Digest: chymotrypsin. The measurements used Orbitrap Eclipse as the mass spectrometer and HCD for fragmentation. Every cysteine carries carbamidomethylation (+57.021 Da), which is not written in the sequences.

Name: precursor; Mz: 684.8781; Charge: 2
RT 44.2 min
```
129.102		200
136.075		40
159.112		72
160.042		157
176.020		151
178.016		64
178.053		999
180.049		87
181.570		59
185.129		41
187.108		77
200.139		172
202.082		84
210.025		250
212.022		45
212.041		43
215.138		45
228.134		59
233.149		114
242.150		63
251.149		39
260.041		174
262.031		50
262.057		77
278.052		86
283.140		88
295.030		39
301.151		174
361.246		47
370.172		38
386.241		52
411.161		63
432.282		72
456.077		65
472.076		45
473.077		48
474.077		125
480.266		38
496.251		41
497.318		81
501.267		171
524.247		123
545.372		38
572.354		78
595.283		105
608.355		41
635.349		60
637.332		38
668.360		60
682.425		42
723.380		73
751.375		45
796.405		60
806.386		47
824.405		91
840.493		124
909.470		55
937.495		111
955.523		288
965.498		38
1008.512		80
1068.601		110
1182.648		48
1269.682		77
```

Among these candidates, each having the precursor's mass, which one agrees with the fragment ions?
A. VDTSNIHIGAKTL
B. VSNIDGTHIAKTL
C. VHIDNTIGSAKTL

B: VSNIDGTHIAKTL.

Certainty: very high, 99%
Assigned peaks: 233.15 is y2 +TL, 361.25 is y3 +K, 432.28 is y4 +A, 545.37 is y5 +I, 682.43 is y6 +H, 840.49 is y8 +GT, 955.52 is y9 +D, 1068.60 is y10 +I, 1182.65 is y11 +N, 1269.68 is y12 +S, 635.35 is y12++, 187.11 is b2 +VS, 301.15 is b3 +N, 1008.51 is b10, 215.14 is y2-H2O, 283.14 is b3-H2O, 806.39 is b8-H2O, 496.25 is b10-NH3++, 159.11 is a2, 411.16 is DGTH internal